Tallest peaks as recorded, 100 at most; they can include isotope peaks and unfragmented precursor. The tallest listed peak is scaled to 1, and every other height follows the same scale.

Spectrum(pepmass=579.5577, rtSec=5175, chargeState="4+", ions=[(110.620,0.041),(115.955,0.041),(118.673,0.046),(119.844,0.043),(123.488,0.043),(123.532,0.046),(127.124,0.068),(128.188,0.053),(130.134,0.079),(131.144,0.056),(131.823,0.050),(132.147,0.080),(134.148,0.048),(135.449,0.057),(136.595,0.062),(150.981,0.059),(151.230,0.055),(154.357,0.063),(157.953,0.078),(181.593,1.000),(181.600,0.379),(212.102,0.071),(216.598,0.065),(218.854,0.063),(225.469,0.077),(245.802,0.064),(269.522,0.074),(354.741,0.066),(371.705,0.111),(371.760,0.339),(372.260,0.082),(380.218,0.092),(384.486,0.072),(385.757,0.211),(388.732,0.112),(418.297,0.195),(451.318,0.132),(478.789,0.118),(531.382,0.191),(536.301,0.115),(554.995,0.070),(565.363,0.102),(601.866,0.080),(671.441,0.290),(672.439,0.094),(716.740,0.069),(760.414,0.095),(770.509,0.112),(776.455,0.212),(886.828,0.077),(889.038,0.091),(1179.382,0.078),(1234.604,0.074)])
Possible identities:
1. (+304.21)-LIAS(+79.97)VADDEAAVPNNK(+304.21) | 0.90
Elemental formula: C85[13C]14H166N21[15N]4O35P; Share of listed intensity explained: 30%; Bonds covered: 5 of 15; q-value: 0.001; Taxon: Mus musculus; Precursor neutral mass: 2314.202 Da
Matched peaks: 127.124 [reporter ion], 130.134 [reporter ion], 131.144 [reporter ion], 132.147 [reporter ion], 134.148 [reporter ion], 380.218 [y4-NH3++], 388.732 [y4++], 418.297 [b1], 451.318 [y1], 531.382 [b2], 565.363 [y2], 671.441 [b4-H3PO4], 672.439 [b4-H3PO4 13C], 770.509 [b5-H3PO4], 776.455 [y4]

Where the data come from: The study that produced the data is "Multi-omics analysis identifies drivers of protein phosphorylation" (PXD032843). Sample source (organism): Mus musculus. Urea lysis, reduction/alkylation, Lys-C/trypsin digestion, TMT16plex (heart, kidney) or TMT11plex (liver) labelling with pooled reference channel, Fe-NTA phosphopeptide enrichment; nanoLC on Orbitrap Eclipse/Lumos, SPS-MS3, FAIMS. The sample: strain: Collaborative Cross strains (mixed in multiplex); material: heart; treatment: fasted 6 hours; extract: Fe-NTA phosphopeptide enrichment; multiplexed samples: male and female mice of 58 Collaborative Cross strains plus pooled reference. Cleaved with trypsin. How were the ions fragmented? By HCD.